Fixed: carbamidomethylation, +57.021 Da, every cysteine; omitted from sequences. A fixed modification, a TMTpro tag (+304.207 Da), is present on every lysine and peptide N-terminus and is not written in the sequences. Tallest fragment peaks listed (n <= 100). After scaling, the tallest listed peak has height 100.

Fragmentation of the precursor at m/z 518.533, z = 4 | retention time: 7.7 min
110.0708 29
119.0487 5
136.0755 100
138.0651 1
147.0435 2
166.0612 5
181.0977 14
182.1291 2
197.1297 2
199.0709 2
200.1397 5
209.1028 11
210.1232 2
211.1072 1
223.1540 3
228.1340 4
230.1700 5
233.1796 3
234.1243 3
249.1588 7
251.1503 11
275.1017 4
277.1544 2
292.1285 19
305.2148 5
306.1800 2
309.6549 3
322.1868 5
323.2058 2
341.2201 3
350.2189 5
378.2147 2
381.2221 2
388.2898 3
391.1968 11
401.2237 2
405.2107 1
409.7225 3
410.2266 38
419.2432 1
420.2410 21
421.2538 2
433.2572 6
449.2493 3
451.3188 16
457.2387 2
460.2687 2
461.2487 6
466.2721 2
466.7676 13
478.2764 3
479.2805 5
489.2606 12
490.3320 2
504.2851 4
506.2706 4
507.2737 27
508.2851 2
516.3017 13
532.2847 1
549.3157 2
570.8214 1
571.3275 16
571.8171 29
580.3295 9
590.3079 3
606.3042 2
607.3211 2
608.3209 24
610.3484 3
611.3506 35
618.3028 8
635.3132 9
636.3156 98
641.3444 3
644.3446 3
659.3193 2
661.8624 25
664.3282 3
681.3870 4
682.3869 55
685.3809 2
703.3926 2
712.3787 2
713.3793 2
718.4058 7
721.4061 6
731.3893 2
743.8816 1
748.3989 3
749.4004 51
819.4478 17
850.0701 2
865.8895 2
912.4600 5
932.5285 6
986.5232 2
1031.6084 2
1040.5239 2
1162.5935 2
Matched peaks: {"451.3188": "y1 +K", "611.3506": "y2 +C", "306.1800": "y2 2+", "682.3869": "y3 +A", "819.4478": "y4 +H", "410.2266": "y4 2+", "932.5285": "y5 +L", "466.7676": "y5 2+", "1031.6084": "y6 +V", "516.3017": "y6 2+", "580.3295": "y7 2+ +Q", "661.8624": "y8 2+ +Y", "718.4058": "y9 2+ +L", "420.2410": "b1 +D", "507.2737": "b2 +S", "636.3156": "b3 +E", "749.4004": "b4 +L", "912.4600": "b5 +Y", "1040.5239": "b6 +Q", "571.8171": "y7-NH3 2+", "489.2606": "b2-H2O", "618.3028": "b3-H2O", "731.3893": "b4-H2O", "608.3209": "a3", "721.4061": "a4", "200.1397": "int QV-CO", "209.1028": "int HA", "223.1540": "int LH-CO", "228.1340": "int QV", "249.1588": "int LY-CO", "251.1503": "int LH", "277.1544": "int LY", "292.1285": "int YQ", "322.1868": "int LHA", "341.2201": "int QVL", "350.2189": "int VLH", "391.1968": "int YQV", "405.2107": "int LYQ", "421.2538": "int VLHA", "478.2764": "int QVLH", "504.2851": "int LYQV", "110.0708": "immonium H", "136.0755": "immonium Y", "305.2148": "tag ion"}
Matches: {"DSELYQVLHACK": "99%"}
Backbone bonds with an ion: 11 of 11
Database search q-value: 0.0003
Species: Homo sapiens
Observed mass: 2070.103 Da
Order not shown by the fragments: none

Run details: Organism: Homo sapiens. enzyme=trypsin. Peptides were fragmented with HCD and the spectra were recorded on Orbitrap Astral.